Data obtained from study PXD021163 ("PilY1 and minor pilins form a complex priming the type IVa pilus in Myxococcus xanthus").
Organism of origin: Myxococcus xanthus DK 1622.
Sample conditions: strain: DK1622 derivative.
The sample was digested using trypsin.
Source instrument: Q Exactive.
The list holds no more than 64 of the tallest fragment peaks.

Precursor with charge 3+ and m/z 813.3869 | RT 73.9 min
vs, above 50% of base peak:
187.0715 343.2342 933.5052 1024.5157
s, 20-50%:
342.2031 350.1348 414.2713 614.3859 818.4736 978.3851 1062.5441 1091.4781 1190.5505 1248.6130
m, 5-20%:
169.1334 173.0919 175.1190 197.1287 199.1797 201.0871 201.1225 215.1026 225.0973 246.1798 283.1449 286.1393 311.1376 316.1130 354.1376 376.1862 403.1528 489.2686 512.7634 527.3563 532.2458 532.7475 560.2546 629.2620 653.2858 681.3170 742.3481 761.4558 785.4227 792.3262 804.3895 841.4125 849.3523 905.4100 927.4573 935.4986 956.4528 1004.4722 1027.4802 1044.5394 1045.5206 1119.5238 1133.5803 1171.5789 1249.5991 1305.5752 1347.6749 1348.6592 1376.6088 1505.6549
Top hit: GEYFQSHELVDAEDGFSLAPVK, probability 99%
Modified residues: none | Precursor mass error: -2.0 ppm | Intensity explained: 71% | Backbone bonds with an ion: 16 of 21 | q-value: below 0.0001 | Organism: Myxococcus xanthus
Annotated peaks: 169.13: PV-28 internal | 173.09: AE-28 internal | 187.07: b2 | 197.13: PV internal | 201.09: AE internal | 201.12: SL internal | 215.10: VD internal | 225.10: SH internal | 246.18: y2 | 283.14: YF-28 internal | 286.14: VDA internal | 311.14: YF internal | 316.11: DAE internal | 342.20: ELV internal | 343.23: y3 | 350.13: b3 | 414.27: y4 | 527.36: y5 | 614.39: y6 | 653.29: b11^2 | 761.46: y7 | 818.47: y8 | 849.35: b7 | 933.51: y9 | 978.39: b8 | 1044.54: y10-18 | 1045.52: y10-17 | 1062.54: y10 | 1091.48: b9 | 1133.58: y11 | 1190.55: b10 | 1248.61: y12 | 1305.58: b11 | 1347.67: y13 | 1376.61: b12 | 1505.65: b13